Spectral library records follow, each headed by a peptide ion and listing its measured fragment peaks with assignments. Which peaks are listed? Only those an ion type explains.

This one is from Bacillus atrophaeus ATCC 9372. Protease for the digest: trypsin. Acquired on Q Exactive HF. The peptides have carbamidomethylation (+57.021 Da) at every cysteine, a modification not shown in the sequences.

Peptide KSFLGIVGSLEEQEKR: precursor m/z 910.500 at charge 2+
m/z 175.119 | relInt 219 | label y1; m/z 303.215 | relInt 175 | label y2; m/z 318.180 | relInt 49 | label int FLG; m/z 348.193 | relInt 63 | label int SFL; m/z 431.263 | relInt 60 | label int FLGI; m/z 458.275 | relInt 56 | label b4-H2O; m/z 476.288 | relInt 146 | label b4; m/z 560.316 | relInt 86 | label y4; m/z 618.394 | relInt 129 | label a6; m/z 628.374 | relInt 62 | label b6-H2O
m/z 646.393 | relInt 296 | label b6; m/z 689.359 | relInt 83 | label y5; m/z 729.407 | relInt 63 | label y13 2+; m/z 745.460 | relInt 280 | label b7; m/z 802.929 | relInt 116 | label y14 2+; m/z 818.398 | relInt 97 | label y6; m/z 846.452 | relInt 60 | label y15 2+; m/z 901.488 | relInt 159 | label precursor-H2O 2+; m/z 931.489 | relInt 80 | label y7; m/z 1018.522 | relInt 153 | label y8
m/z 1075.541 | relInt 1000 | label y9; m/z 1174.604 | relInt 856 | label y10; m/z 1287.694 | relInt 158 | label y11; m/z 1344.716 | relInt 578 | label y12; m/z 1457.793 | relInt 172 | label y13; m/z 1604.860 | relInt 78 | label y14; m/z 1691.889 | relInt 106 | label y15
Confidence: near certain

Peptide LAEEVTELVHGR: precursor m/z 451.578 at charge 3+
m/z 102.055 | relInt 282 | label imm. E; m/z 110.071 | relInt 153 | label imm. H; m/z 157.133 | relInt 886 | label a2; m/z 158.092 | relInt 210 | label y1-NH3; m/z 175.118 | relInt 403 | label y1; m/z 185.128 | relInt 467 | label b2; m/z 232.140 | relInt 373 | label y2; m/z 330.127 | relInt 223 | label int AEE; m/z 369.197 | relInt 557 | label y3; m/z 406.223 | relInt 352 | label y7 2+
m/z 468.264 | relInt 543 | label y4; m/z 581.348 | relInt 493 | label y5; m/z 710.392 | relInt 511 | label y6; m/z 754.355 | relInt 131 | label b7-H2O; m/z 811.442 | relInt 1000 | label y7; m/z 910.505 | relInt 248 | label y8; m/z 1039.548 | relInt 178 | label y9
Confidence: near certain

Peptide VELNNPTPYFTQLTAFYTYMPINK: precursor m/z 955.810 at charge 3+
m/z 201.123 | relInt 108 | label a2; m/z 211.144 | relInt 60 | label int PI; m/z 228.134 | relInt 44 | label int LN; m/z 229.117 | relInt 166 | label b2; m/z 230.114 | relInt 96 | label int TQ; m/z 233.127 | relInt 47 | label int PY-CO; m/z 244.128 | relInt 49 | label y2-NH3; m/z 261.123 | relInt 49 | label int PY; m/z 261.154 | relInt 239 | label y2; m/z 265.118 | relInt 41 | label int YT
m/z 314.208 | relInt 43 | label a3; m/z 325.187 | relInt 142 | label int PIN; m/z 342.178 | relInt 40 | label int LNN; m/z 343.198 | relInt 64 | label int TQL; m/z 408.189 | relInt 49 | label int PYF; m/z 453.280 | relInt 49 | label y4-H2O; m/z 454.267 | relInt 73 | label y4-NH3; m/z 456.246 | relInt 57 | label b4; m/z 471.292 | relInt 1000 | label y4; m/z 509.240 | relInt 46 | label int TPYF
m/z 553.263 | relInt 88 | label b5-NH3; m/z 570.286 | relInt 174 | label b5; m/z 602.333 | relInt 216 | label y5; m/z 637.296 | relInt 79 | label int PYFTQ; m/z 707.340 | relInt 37 | label int PTPYFT; m/z 750.381 | relInt 101 | label b7-H2O; m/z 751.367 | relInt 139 | label b7-NH3; m/z 765.394 | relInt 159 | label y6; m/z 768.386 | relInt 132 | label b7; m/z 866.442 | relInt 256 | label y7
m/z 1011.484 | relInt 68 | label b9-NH3; m/z 1028.504 | relInt 101 | label b9; m/z 1029.506 | relInt 303 | label y8; m/z 1049.522 | relInt 45 | label y17 2+; m/z 1158.553 | relInt 64 | label b10-NH3; m/z 1175.573 | relInt 51 | label b10; m/z 1176.575 | relInt 299 | label y9; m/z 1247.616 | relInt 159 | label y10; m/z 1259.598 | relInt 36 | label b11-NH3; m/z 1348.660 | relInt 180 | label y11
m/z 1387.647 | relInt 38 | label b12-NH3; m/z 1404.693 | relInt 55 | label b12; m/z 1461.732 | relInt 60 | label y12
Confidence: near certain

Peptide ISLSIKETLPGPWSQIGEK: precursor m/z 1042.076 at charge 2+
m/z 147.112 | relInt 42 | label y1; m/z 173.128 | relInt 19 | label a2; m/z 201.123 | relInt 58 | label b2; m/z 258.144 | relInt 30 | label y2-H2O; m/z 270.144 | relInt 33 | label int SLS-H2O; m/z 288.155 | relInt 19 | label int SLS; m/z 296.196 | relInt 66 | label b3-H2O; m/z 314.207 | relInt 25 | label b3; m/z 333.175 | relInt 122 | label y3; m/z 365.217 | relInt 77 | label int LPGP
m/z 383.228 | relInt 210 | label b4-H2O; m/z 401.239 | relInt 104 | label b4; m/z 438.214 | relInt 20 | label int PGPW; m/z 446.259 | relInt 72 | label y4; m/z 472.276 | relInt 52 | label int IKET; m/z 486.331 | relInt 39 | label a5; m/z 496.313 | relInt 64 | label b5-H2O; m/z 514.323 | relInt 40 | label b5; m/z 574.319 | relInt 28 | label y5; m/z 642.416 | relInt 23 | label b6
m/z 653.306 | relInt 49 | label int PGPWSQ; m/z 661.351 | relInt 89 | label y6; m/z 753.450 | relInt 56 | label b7-H2O; m/z 771.463 | relInt 111 | label b7; m/z 854.500 | relInt 73 | label b8-H2O; m/z 872.507 | relInt 137 | label b8; m/z 944.484 | relInt 68 | label y8; m/z 967.577 | relInt 144 | label b9-H2O; m/z 985.591 | relInt 196 | label b9; m/z 1001.507 | relInt 66 | label y9
m/z 1033.074 | relInt 61 | label precursor-H2O 2+; m/z 1080.545 | relInt 58 | label y10-H2O; m/z 1098.555 | relInt 1000 | label y10; m/z 1211.641 | relInt 137 | label y11; m/z 1312.687 | relInt 151 | label y12; m/z 1423.723 | relInt 44 | label y13-H2O; m/z 1441.731 | relInt 157 | label y13; m/z 1569.831 | relInt 150 | label y14; m/z 1637.886 | relInt 19 | label b15; m/z 1638.881 | relInt 23 | label b15 M+1
m/z 1682.903 | relInt 27 | label y15; m/z 1751.933 | relInt 25 | label y16-H2O
Confidence: near certain